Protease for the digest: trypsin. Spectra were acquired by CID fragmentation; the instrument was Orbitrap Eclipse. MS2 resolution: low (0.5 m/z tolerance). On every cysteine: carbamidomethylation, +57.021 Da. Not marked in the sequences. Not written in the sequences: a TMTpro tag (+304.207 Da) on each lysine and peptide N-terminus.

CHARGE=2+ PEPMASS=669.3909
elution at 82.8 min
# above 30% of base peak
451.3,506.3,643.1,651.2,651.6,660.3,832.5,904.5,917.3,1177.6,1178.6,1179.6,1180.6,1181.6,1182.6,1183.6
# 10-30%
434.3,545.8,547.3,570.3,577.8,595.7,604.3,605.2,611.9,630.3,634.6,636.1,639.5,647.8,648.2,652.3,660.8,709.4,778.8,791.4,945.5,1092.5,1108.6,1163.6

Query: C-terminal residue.
Arginine, written R.

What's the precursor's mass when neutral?
It comes to 1336.767 Da, via (m/z − 1.00728) × 2.

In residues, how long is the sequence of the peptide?
Number of residues: 9.

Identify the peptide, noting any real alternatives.
ELGVELFAR
Confidence in the match: confident, 99%
Competing matches: none

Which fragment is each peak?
{"b1": 434.3, "y4": 506.3, "b2": 547.3, "b3": 604.3, "precursor-H2O++": 660.3, "y7": 791.4, "b5": 832.5, "y8": 904.5, "b6": 945.5, "b7": 1092.5, "b8": 1163.6}

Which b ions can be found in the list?
b1, b2, b3, b5, b6, b7 and b8.

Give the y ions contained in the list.
y4, y7 and y8.

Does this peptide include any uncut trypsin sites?
No.